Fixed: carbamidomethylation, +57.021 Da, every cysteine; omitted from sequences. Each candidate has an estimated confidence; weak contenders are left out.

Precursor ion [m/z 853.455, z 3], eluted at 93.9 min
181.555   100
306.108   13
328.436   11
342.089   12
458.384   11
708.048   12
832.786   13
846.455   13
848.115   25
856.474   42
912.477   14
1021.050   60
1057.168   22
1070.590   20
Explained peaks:
b3	306.108
y16++	856.474
y17-NH3++	912.477
y19++	1021.050
y20++	1070.590
Likeliest peptide: M[Oxidation]GTLVSLEPSNVANDISKPVLTTR, probability 60%
Measured neutral mass: 2557.343 Da

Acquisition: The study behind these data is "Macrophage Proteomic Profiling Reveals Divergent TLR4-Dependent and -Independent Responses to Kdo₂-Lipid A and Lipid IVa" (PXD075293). The specimen is from Mus musculus. Sample details: strain: immortalized bone-marrow-derived macrophages (iBMDM); material: cells; genotype: AOAH knockout; treatment: Pam3CSK4 priming then transfected Kdo2-lipid A (double stimulation); time: 6 h priming then 24 h transfection. Protein digestion was performed with trypsin. Recorded with HCD fragmentation (instrument: LTQ Orbitrap Elite).